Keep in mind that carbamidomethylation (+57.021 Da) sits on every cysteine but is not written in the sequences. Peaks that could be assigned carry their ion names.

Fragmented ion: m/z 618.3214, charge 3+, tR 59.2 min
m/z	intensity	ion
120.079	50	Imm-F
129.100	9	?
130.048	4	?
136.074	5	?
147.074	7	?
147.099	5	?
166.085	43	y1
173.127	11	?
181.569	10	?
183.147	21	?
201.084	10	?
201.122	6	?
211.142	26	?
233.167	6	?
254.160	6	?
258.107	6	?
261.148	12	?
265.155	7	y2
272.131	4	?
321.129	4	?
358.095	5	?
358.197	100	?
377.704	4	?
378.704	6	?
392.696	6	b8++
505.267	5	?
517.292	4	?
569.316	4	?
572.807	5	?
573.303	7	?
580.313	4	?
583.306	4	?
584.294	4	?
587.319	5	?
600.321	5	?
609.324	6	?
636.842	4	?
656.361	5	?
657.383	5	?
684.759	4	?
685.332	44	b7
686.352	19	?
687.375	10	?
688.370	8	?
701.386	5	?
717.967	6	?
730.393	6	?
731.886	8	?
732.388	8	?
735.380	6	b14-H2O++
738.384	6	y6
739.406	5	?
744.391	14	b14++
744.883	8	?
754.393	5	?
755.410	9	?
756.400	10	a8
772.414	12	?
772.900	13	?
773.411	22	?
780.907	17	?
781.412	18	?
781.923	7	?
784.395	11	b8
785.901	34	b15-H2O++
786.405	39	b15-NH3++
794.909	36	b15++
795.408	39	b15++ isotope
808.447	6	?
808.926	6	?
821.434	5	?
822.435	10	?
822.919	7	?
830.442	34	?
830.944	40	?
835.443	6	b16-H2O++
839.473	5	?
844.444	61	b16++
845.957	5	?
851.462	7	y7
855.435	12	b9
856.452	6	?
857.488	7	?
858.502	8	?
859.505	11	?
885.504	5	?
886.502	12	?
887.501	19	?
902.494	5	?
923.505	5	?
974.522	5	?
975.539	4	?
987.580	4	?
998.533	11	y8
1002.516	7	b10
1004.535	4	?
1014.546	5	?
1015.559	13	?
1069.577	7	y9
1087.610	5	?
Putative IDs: {"LRDGAGDVAFIRESTVF": "99%"}
Chemical formula: C82H129N23O26
Monoisotopic mass: 1851.9479 Da
Precursor error: -3.0 ppm
Cleavages seen: 8 of 16
Organism: Homo sapiens

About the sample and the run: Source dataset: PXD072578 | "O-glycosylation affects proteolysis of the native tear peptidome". Sampled organism(s): Homo sapiens. Endogenous (native) tear fluid peptides were profiled to characterise circulating O-glycopeptides and how O-glycan proximity affects proteolytic cleavage. Tear fluid from two individual donors and one pooled sample was analysed label-free without enzymatic digestion. Recorded for this sample: material: tear fluid; extract: endogenous peptides (10 kDa filtrate). The peptides were measured without protease digestion. How were the spectra acquired? On Orbitrap Eclipse, using HCD.